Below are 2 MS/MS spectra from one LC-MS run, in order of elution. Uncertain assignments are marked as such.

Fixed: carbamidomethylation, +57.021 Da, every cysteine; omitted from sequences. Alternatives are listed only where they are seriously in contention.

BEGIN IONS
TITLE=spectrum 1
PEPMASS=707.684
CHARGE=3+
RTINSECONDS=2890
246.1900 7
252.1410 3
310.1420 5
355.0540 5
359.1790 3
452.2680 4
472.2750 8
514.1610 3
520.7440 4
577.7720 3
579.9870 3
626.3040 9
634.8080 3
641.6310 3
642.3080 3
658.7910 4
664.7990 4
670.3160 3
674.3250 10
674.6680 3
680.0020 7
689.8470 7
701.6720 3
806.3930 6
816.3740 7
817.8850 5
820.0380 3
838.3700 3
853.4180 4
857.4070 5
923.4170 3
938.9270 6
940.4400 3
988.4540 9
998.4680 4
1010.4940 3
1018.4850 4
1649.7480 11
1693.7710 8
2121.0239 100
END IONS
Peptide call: TPE[-18.0106]VTCVVVDVSHEDPEVK
Probability correct: 25%
Lower-ranked matches: TPEVT[-18.0106]CVVVDVSHEDPEVK (10%); other (65%)
The site of the modification is ambiguous.
Measured neutral mass: 2120.030 Da
Peak assignments for the leading candidate:
* 310.14 = b3
* 472.28 = y4
* 577.77 = y10^2
* 701.67 = precursor-H2O^3
* 806.39 = y14^2
* 816.37 = b15-H2O^2
* 853.42 = y7
* 923.42 = y8-NH3
* 940.44 = y8
* 1010.49 = y18^2
* 1649.75 = b15
* 2121.02 = precursor

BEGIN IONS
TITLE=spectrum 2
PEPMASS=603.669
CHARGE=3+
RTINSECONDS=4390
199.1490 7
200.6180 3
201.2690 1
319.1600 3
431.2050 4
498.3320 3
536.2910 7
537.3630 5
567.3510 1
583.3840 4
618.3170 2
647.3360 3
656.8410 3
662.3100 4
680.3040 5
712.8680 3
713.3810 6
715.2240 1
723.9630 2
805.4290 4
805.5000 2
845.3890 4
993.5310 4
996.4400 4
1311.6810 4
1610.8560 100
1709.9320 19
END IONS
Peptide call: VVSVLTVLHQDWLN[+0.9840]GK
Probability correct: 85%
Lower-ranked matches: other (15%)
Mods: deamidation on N14
Explained intensity: 69%
Measured neutral mass: 1807.985 Da
Peak assignments:
* 319.16 = y3
* 431.21 = y7^2
* 498.33 = b5
* 618.32 = y5
* 647.34 = y11-H2O^2
* 712.87 = y12^2
* 1311.68 = y11
* 1610.86 = y14
* 1709.93 = y15

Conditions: Proteins were proteolysed with trypsin. Instrument used: Q Exactive.